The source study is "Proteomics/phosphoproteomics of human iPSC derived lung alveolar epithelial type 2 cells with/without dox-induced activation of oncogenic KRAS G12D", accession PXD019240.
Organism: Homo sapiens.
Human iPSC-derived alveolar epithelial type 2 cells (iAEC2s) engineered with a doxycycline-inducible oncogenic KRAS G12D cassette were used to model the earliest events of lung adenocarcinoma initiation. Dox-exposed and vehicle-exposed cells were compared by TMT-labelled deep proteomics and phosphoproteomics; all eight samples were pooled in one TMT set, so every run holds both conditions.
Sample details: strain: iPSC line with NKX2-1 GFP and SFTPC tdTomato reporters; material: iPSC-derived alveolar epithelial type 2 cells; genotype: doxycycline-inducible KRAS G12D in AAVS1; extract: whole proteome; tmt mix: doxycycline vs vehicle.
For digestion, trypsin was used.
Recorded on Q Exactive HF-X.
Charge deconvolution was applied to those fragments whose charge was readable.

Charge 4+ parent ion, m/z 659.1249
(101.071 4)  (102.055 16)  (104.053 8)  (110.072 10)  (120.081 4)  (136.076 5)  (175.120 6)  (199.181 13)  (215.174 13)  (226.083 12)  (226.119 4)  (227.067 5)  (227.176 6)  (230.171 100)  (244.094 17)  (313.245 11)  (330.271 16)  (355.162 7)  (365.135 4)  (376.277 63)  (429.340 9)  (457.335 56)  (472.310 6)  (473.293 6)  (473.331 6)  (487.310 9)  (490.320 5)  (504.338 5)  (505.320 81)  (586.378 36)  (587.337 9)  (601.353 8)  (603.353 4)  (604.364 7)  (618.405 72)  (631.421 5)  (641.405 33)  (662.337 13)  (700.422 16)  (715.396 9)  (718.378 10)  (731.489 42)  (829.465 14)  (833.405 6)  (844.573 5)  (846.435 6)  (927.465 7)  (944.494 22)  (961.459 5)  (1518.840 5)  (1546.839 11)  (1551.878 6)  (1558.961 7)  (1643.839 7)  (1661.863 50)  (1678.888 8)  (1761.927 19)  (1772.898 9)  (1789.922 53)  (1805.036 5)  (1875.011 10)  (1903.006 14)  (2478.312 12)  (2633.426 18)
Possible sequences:
1. K(+229.16)VENEDMNK(+229.16)DQILLEK(+229.16), probability 90%
2. (+229.16)-KVENEDMNK(+229.16)DQILLEK(+229.16), probability 10%
Localization is not certain.
Mods: a TMT 6/10/11-plex tag on K1, a TMT 6/10/11-plex tag on K9 and a TMT 6/10/11-plex tag on K16
Chemical formula: C106[13C]12H200N25[15N]3O36S
Calculated monoisotopic mass: 2632.4714 Da
Precursor error: -0.4 ppm
Intensity explained: 81%
Backbone bonds with an ion: 13 of 15
Neutral mass: 2632.470 Da
Order not shown by the fragments: K1-V2, N8-K9
Matched peaks for the leading candidate: 230.171 tag ion; 505.320 y2; 618.405 y3; 376.277 y1; 457.335 b2; 1789.922 b11; 1661.863 b10; 731.489 y4; 586.378 b3; 944.494 b6; 1761.927 a11; 244.094 int EN; 330.271 a1; 700.422 b4; 102.055 Imm-E; 829.465 b5; 1903.006 b12; 199.181 int IL-CO; 226.083 int EN-H2O; 1546.839 b9; 718.378 int DMNK(+229.16); 1875.011 a12; 429.340 a2; 715.396 int NK(+229.16)DQ; 1772.898 b11-NH3; 587.337 int NK(+229.16)D; 487.310 y2-H2O; 601.353 int K(+229.16)DQ; 104.053 Imm-M; 1643.839 b10-H2O; 927.465 b6-NH3; 1558.961 y9; 227.176 int IL; 473.293 int K(+229.16)D; 472.310 int NK(+229.16); 1805.036 y11; 844.573 y5; 1518.840 a9; 603.353 int MNK(+229.16); 101.071 Imm-Q